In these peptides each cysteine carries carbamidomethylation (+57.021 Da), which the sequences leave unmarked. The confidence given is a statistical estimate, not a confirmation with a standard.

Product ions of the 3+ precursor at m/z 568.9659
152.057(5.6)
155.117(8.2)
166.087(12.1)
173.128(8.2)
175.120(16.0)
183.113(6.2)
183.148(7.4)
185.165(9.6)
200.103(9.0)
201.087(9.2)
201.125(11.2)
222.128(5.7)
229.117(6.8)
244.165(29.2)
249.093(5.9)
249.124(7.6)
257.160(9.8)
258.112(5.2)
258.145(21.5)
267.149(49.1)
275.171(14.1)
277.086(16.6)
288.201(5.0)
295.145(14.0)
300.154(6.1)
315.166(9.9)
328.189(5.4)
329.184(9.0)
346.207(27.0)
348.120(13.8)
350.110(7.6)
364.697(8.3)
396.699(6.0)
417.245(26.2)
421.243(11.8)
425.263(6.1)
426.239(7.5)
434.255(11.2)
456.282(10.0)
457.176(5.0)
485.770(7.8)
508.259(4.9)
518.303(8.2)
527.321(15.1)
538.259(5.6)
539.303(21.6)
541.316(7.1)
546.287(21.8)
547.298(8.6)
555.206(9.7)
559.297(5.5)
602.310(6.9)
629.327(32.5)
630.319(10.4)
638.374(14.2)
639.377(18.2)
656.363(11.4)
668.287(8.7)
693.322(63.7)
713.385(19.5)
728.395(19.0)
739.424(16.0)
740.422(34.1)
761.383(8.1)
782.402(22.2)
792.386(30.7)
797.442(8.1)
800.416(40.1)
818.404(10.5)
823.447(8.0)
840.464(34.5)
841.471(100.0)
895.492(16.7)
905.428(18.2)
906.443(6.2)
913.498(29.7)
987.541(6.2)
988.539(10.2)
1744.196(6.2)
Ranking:
- KVEVAEGSLVM(ox)EAAQK [high]
Modifications: oxidation on M11; Theoretical neutral mass: 1703.8764 Da; Error: -0.3 ppm; Explained intensity: 49%; Backbone bonds with an ion: 11 of 15; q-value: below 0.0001; Source protein: NADH-quinone oxidoreductase (nuoG, Q1LPV7); Location: 10-25; Neutral mass: 1703.876 Da; Order not shown by the fragments: K1-V4, Q15-K16
Marked peaks: y(2)+ at 275.171; y(3)+ at 346.207; y(4)+ at 417.245; y(5)+ at 546.287; y(6)+ at 693.322; y(7)+ at 792.386; y(7)++ at 396.699; b(4)+ at 456.282; b(5)+ at 527.321; b(6)+ at 656.363; b(7)+ at 713.385; b(8)+ at 800.416; b(9)+ at 913.498; y(2)-H2O+ at 257.160; y(2)-NH3+ at 258.145; y(3)-NH3+ at 329.184; y(6)-CH4SO+ at 629.327; y(7)-CH4SO+ at 728.395; y(7)-CH4SO++ at 364.697; y(8)-CH4SO+ at 841.471; b(8)-H2O+ at 782.402; b(9)-H2O+ at 895.492; int. EVA at 300.154; int. VEV at 328.189; int. M(ox)EA at 348.120

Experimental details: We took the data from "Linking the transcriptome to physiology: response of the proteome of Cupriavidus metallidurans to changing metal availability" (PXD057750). Organism of origin: Cupriavidus metallidurans CH34. Recorded for this sample: medium: Tris-buffered mineral salt medium with sodium gluconate. Enzyme: trypsin. The fragmentation method was HCD, and the measurements were made on Orbitrap Exploris 480.